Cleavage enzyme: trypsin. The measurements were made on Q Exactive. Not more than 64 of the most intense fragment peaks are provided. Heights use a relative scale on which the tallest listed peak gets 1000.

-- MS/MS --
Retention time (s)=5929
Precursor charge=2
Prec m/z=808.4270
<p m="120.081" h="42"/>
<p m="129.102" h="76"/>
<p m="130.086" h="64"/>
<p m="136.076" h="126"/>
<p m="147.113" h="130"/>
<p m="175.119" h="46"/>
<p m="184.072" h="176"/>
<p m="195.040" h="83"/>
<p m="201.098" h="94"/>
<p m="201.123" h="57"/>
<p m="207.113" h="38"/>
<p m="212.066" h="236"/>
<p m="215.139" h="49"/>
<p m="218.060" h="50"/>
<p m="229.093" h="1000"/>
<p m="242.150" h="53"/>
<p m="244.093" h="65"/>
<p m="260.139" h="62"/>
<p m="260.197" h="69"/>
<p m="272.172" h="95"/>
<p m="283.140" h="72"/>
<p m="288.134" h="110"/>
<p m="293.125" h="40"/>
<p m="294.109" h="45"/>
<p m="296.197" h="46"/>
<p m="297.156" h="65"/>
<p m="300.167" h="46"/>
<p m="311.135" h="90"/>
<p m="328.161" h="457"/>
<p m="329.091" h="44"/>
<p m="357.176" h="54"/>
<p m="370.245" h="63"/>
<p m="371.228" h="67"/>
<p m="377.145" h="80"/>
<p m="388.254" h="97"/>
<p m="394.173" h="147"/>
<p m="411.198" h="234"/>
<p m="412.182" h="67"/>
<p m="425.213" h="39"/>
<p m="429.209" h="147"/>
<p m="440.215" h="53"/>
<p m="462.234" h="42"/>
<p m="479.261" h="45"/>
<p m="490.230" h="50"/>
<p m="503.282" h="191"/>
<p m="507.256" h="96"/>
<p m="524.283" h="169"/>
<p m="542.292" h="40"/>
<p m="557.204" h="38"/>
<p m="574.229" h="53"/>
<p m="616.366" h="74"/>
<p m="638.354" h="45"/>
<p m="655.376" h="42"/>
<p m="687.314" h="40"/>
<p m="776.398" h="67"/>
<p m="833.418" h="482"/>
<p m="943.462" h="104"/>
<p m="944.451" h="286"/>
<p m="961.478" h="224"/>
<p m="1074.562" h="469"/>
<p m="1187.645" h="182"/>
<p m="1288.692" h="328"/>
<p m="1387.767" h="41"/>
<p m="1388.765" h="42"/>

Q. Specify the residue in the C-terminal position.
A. Lysine (K)

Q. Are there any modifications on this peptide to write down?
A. Yes. What should be reported: carbamidomethylation on C9.

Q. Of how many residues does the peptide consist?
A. Number of residues: 14.

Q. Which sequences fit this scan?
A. NNVTLLQGC[Carbamidomethyl]IDQLK
Est. probability: 0.99

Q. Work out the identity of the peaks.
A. 147.113 is y1+; 260.197 is y2+; 388.254 is y3+; 503.282 is y4+; 616.366 is y5+; 776.398 is y6+; 833.418 is y7+; 961.478 is y8+; 1074.562 is y9+; 1187.645 is y10+; 1288.692 is y11+; 1387.767 is y12+; 229.093 is b2+; 328.161 is b3+; 429.209 is b4+; 542.292 is b5+; 655.376 is b6+; 129.102 is y1-H2O+; 130.086 is y1-NH3+; 370.245 is y3-H2O+; 371.228 is y3-NH3+; 943.462 is y8-H2O+; 944.451 is y8-NH3+; 212.066 is b2-NH3+; 311.135 is b3-NH3+; 411.198 is b4-H2O+; 412.182 is b4-NH3+; 524.283 is b5-H2O+; 638.354 is b6-NH3+; 201.098 is a2+; 300.167 is a3+; 201.123 is internal-VT; 215.139 is internal-TL; 218.060 is internal-GC[Carbamidomethyl]; 242.150 is internal-LQ; 244.093 is internal-DQ; 357.176 is internal-IDQ; 1388.765 is y12+ 13C

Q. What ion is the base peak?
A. That peak, m/z 229.093, is b2+: the first 2 residues (NN), charge 1+.